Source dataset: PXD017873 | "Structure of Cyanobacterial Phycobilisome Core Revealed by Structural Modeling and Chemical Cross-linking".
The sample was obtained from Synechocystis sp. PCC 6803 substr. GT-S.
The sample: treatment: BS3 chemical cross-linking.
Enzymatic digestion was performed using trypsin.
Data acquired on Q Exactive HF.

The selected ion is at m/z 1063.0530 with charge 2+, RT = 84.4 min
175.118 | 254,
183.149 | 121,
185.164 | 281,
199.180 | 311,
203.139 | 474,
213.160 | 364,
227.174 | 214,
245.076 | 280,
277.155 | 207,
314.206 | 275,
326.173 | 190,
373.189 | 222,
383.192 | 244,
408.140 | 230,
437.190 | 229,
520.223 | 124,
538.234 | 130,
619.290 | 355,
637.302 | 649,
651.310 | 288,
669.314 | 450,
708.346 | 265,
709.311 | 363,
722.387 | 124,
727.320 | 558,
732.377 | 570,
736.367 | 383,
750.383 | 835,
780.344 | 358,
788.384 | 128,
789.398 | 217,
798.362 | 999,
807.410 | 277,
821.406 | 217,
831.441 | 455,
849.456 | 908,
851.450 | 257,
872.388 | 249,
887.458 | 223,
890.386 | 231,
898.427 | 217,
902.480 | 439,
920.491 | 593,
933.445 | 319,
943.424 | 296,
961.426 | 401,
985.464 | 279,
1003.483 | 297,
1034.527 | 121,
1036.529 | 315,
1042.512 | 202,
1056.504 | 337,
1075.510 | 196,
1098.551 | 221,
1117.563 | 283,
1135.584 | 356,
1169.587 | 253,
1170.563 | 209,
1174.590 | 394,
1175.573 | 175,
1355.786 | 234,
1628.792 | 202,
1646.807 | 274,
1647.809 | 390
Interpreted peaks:
mz,ion
203.139,y2
213.160,b2
314.206,b3
637.302,b5
750.383,b6
849.456,b7
920.491,b8
1034.527,b10
1135.584,b11
1646.807,b16
619.290,b5-H2O
732.377,b6-H2O
831.441,b7-H2O
902.480,b8-H2O
1117.563,b11-H2O
1174.590,b12-H2O
1628.792,b16-H2O
185.164,a2
722.387,a6
326.173,int. PLD
373.189,int. C[Carbamidomethyl]LV
383.192,int. GPLD
408.140,int. DEY
538.234,int. TYC[Carbamidomethyl]L
1647.809,b16+i
Suggested sequence: IVTYC[Carbamidomethyl]LVAGGTGPLDEYLIA - probable
Modified residues: carbamidomethylation on C5
Theoretical neutral mass: 2124.0813 Da
Matched intensity: 46%
Backbone bonds with an ion: 10 of 19
Residues whose order the peaks leave open: I1-V2, Y4-C5, G12-E16, Y17-L18, I19-A20